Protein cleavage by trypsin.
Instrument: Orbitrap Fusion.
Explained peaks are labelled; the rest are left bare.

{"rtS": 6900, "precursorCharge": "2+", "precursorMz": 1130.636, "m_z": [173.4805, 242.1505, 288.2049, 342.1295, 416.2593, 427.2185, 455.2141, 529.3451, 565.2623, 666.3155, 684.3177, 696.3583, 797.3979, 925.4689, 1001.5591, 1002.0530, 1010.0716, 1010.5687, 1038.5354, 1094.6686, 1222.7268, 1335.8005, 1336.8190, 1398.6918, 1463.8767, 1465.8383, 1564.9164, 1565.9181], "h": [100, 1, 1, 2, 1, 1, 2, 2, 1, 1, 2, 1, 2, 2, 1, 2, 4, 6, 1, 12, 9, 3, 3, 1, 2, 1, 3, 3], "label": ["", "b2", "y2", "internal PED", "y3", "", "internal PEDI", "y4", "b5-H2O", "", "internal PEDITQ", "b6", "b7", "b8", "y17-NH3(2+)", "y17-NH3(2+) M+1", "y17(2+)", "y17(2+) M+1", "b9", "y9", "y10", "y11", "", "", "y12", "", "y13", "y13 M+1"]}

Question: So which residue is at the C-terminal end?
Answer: Arginine, symbol R.

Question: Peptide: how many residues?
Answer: 19 residues long.

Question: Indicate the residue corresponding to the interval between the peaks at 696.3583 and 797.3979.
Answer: The gap is 101.0396, which matches threonine (T), residue mass 101.0477.

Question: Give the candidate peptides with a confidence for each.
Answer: LQPEDITQIQPQQLVLQLR
Confidence in the match: 0.99

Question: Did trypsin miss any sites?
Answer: There are none.

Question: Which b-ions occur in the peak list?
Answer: b2, b6, b7, b8 and b9.